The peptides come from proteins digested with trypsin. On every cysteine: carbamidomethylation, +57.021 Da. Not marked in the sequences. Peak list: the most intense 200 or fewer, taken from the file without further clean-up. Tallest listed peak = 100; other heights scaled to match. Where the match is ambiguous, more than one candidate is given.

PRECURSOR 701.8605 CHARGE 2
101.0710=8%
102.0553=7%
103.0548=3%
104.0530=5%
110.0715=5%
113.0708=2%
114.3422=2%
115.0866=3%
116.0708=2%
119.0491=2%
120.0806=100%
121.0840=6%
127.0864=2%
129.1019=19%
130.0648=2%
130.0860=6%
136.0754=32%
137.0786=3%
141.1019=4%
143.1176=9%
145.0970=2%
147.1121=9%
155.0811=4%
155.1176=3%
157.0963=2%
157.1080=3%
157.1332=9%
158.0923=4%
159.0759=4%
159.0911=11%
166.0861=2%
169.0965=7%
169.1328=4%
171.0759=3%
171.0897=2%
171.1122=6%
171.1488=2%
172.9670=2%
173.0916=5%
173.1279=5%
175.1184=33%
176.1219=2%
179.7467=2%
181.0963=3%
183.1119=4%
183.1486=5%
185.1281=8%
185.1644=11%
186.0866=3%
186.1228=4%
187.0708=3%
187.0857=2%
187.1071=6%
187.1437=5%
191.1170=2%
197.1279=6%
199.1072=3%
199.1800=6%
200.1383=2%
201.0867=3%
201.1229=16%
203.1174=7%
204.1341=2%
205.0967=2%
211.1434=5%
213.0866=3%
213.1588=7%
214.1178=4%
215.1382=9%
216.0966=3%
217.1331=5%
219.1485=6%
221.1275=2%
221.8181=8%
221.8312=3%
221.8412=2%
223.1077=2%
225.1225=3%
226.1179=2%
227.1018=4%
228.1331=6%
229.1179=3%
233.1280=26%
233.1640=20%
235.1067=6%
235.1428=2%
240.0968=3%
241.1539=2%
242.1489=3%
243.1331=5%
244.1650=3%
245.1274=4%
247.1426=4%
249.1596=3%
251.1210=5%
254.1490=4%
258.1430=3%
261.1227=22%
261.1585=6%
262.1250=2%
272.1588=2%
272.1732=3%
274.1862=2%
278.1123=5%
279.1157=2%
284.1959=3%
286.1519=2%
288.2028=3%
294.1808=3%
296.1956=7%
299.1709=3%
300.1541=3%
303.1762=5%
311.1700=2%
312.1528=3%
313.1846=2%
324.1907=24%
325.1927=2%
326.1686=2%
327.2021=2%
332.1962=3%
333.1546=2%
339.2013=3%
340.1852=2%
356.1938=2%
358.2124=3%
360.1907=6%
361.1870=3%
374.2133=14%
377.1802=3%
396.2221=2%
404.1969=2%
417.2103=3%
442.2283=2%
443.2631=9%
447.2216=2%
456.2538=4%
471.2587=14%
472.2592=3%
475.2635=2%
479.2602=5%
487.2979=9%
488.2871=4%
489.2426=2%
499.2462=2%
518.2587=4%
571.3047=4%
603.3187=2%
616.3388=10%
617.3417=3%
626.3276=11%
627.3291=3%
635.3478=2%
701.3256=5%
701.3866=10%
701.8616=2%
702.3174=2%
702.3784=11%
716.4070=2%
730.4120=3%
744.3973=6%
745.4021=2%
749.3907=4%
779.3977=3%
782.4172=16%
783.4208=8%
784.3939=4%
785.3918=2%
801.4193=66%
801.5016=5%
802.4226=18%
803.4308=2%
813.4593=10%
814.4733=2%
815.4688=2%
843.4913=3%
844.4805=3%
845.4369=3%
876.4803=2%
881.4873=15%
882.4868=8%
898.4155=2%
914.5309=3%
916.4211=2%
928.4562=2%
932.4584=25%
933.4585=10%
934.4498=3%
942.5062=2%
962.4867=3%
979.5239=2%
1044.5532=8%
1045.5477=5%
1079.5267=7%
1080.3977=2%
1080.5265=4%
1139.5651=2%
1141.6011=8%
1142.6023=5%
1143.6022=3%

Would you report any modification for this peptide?
Yes, the peptide bears cyclisation to pyroglutamate on the N-terminus.

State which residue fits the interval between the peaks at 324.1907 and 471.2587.
Gap of 147.0680 observed, consistent with residue mass 147.0684 for phenylalanine (F).

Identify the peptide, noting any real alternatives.
[-17.0265]-QLVFMGQEIAQR (0.99)

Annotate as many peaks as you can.
m/z 101.0710: imm(Q)
m/z 102.0553: imm(E)
m/z 104.0530: imm(M)
m/z 120.0806: imm(F)
m/z 121.0840: imm(F) 13C
m/z 157.1080: y1-H2O
m/z 158.0923: y1-NH3
m/z 175.1184: y1
m/z 176.1219: y1 13C
m/z 197.1279: a2
m/z 225.1225: b2
m/z 286.1519: y2-NH3
m/z 296.1956: a3
m/z 303.1762: y2
m/z 313.1846: int. IAQ
m/z 324.1907: b3
m/z 325.1927: b3 13C
m/z 374.2133: y3
m/z 442.2283: int. QEIA
m/z 443.2631: a4
m/z 471.2587: b4
m/z 472.2592: b4 13C
m/z 487.2979: y4
m/z 616.3388: y5
m/z 617.3417: y5 13C
m/z 701.8616: prec++
m/z 744.3973: y6
m/z 745.4021: y6 13C
m/z 784.3939: y7-NH3
m/z 785.3918: y7-NH3 13C
m/z 801.4193: y7
m/z 802.4226: y7 13C
m/z 803.4308: y7 13C2
m/z 898.4155: b8-H2O
m/z 916.4211: b8
m/z 932.4584: y8
m/z 933.4585: y8 13C
m/z 1079.5267: y9
m/z 1080.5265: y9 13C

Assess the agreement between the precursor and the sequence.
By calculation the m/z is 701.8610, which means an error of -0.7 ppm.

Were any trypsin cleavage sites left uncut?
The peptide contains none.

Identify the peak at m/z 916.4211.
m/z: 916.4211 | Ion: b8 | Description: the first 8 residues (QLVFMGQE), charge 1+